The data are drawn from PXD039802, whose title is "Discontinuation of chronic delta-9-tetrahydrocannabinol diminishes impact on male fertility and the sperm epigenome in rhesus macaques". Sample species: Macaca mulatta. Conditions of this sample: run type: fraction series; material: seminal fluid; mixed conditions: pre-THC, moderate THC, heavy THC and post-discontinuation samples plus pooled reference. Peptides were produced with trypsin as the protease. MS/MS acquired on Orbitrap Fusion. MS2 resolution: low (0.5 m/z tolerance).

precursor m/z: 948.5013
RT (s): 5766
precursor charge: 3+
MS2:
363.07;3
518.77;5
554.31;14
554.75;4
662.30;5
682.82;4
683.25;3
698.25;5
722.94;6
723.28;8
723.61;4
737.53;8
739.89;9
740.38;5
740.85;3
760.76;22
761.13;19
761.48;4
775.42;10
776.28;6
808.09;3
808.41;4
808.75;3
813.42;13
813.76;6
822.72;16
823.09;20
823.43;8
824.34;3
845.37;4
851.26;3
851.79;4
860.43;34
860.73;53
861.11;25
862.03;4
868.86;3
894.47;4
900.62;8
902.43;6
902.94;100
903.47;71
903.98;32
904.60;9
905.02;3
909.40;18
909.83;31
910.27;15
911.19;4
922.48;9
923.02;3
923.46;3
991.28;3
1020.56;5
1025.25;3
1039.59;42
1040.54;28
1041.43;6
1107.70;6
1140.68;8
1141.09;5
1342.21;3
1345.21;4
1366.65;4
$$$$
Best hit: (tmtpro)-K(tmtpro)PAMAPC(cam)NPNDPHQLWLFV
How sure: 90%
Elemental formula: C118[13C]14H201N29[15N]4O32S2 | Calculated mass: 2842.4908 Da | Precursor mass error: -3.1 ppm | Share of listed intensity explained: 45% | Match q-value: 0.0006 | Neutral mass: 2842.482 Da
Labelled peaks: 554.31 -> b5++; 723.28 -> b14+++; 737.53 -> b1+; 739.89 -> b8++; 760.76 -> b15+++; 823.09 -> b16+++; 845.37 -> b10++; 860.73 -> b17+++; 868.86 -> y14++; 902.94 -> b11++; 909.83 -> b18+++; 1039.59 -> y8+; 1040.54 -> y8+ iso1; 1107.70 -> b5+; 1140.68 -> b15++